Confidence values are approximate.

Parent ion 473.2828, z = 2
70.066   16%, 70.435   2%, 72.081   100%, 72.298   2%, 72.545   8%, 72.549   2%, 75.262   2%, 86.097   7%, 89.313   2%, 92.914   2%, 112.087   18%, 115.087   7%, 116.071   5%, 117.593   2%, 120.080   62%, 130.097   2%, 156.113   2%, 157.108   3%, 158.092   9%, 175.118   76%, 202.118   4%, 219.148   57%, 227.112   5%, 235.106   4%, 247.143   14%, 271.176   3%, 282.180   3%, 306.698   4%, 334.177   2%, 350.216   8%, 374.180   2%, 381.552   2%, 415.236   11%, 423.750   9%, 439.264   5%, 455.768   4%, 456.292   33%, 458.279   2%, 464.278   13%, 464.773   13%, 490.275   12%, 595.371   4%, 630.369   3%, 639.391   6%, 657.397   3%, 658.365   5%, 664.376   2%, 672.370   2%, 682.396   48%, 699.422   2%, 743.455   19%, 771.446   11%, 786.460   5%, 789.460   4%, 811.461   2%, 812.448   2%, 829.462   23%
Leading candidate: VFSRPALR
P(correct): 99%
PTMs: none; Mass error: -4.8 ppm; Backbone bonds with an ion: 6 of 7; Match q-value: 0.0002; Neutral mass: 944.551 Da
Assignments: Imm-P at 70.066, Imm-V at 72.081, Imm-L/I at 86.097, Imm-R-NH3 at 112.087, Imm-F at 120.080, y1-H2O at 157.108, y1-NH3 at 158.092, y1 at 175.118, a2 at 219.148, int(FS) at 235.106, b2 at 247.143, y2-NH3 at 271.176, int(PAL) at 282.180, y5++ at 306.698, b3 at 334.177, y6++ at 350.216, y7-NH3++ at 415.236, y7++ at 423.750, y4-NH3 at 439.264, y4 at 456.292, precursor-H2O++ at 464.278, precursor-NH3++ at 464.773, b4 at 490.275, y5-NH3 at 595.371, a6 at 630.369, b6 at 658.365, y6-NH3 at 682.396, y6 at 699.422, a7 at 743.455, b7 at 771.446, y7-NH3 at 829.462

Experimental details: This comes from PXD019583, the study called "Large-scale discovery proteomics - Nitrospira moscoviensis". This sample is of Nitrospira moscoviensis origin. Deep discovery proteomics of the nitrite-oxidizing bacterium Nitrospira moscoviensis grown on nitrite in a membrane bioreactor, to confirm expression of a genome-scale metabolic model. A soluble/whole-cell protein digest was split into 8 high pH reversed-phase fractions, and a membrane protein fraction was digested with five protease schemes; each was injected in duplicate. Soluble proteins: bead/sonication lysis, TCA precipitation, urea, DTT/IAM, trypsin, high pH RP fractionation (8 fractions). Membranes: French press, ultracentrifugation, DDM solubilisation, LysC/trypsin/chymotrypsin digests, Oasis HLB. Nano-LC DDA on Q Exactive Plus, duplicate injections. Experimental condition: run type: fraction series; strain: M-1; genome: NZ_CP011801.1; material: cells; medium: NOB mineral salts medium with nitrite; setting: membrane bioreactor, steady state; extract: soluble protein fraction, high pH reversed-phase fractionated; fraction: high pH fraction 7. Proteins were cut into peptides with trypsin.